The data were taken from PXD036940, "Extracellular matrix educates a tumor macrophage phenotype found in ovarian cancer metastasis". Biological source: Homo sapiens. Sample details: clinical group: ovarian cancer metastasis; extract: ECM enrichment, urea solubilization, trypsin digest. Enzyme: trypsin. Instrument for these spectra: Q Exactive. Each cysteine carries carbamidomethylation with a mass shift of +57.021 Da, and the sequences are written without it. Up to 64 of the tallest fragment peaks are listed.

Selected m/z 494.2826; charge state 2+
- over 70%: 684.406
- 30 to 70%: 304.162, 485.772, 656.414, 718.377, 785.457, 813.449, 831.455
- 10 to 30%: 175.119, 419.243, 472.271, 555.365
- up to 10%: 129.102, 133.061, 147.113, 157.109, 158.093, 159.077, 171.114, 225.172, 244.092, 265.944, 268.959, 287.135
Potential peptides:
1) RLTIAEER - very high
Formula: C41H74N14O14; Monoisotopic mass: 986.5509 Da; Error: -0.2 ppm; Observed mass: 986.551 Da; Peptide ends: one end was not made by the enzyme; Residues whose order the peaks leave open: T3-A5
What each peak is: 157.109 (y1-H2O) | 158.093 (y1-NH3) | 175.119 (y1) | 287.135 (y2-NH3) | 304.162 (y2) | 485.772 (precursor-NH3++) | 555.365 (b5) | 656.414 (a6) | 684.406 (b6) | 718.377 (y6) | 785.457 (a7) | 813.449 (b7) | 831.455 (y7)